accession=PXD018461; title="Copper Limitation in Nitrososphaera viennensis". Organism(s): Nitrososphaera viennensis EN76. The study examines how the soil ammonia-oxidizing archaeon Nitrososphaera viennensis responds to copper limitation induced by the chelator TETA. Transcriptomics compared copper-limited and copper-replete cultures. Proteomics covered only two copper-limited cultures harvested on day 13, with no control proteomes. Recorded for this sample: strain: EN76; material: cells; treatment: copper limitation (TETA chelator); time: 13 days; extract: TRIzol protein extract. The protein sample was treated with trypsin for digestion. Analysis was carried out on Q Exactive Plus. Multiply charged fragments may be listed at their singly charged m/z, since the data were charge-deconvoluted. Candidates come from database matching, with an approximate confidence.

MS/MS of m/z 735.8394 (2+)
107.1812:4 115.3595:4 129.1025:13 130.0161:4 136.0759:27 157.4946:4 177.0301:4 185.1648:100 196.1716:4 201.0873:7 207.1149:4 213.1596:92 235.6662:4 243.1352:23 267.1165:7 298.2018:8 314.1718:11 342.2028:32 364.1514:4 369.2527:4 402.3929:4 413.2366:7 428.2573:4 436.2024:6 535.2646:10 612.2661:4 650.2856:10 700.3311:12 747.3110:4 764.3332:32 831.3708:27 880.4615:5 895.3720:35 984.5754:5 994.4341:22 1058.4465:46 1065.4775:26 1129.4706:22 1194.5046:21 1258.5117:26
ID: VLEAYMNDVM[Oxidation]NR
Certainty: almost certain
Also possible: none close
Modifications: oxidation on M10
Formula: C61H99N17O21S2
Calculated mass: 1469.6643 Da
Error: -0.0 ppm
Matched intensity: 84%
Cleavages seen: 8 of 11
Source protein: Prefoldin subunit alpha (pfdA, A0A060HV45)
Residues: 54-65
Organism: Nitrososphaera viennensis
Ions assigned: 185.1648 [a2], 213.1596 [b2], 1058.4465 [y8], 895.3720 [y7], 342.2028 [b3], 764.3332 [y6], 136.0759 [imm(Y)], 831.3708 [y7-CH4SO], 1065.4775 [y9-CH4SO], 1258.5117 [y10], 243.1352 [internal LE], 994.4341 [y8-CH4SO], 1129.4706 [y9], 700.3311 [y6-CH4SO], 314.1718 [internal LEA], 535.2646 [y4], 650.2856 [y5], 201.0873 [internal EA], 413.2366 [b4], 436.2024 [y3], 747.3110 [y6-NH3], 364.1514 [internal EAY]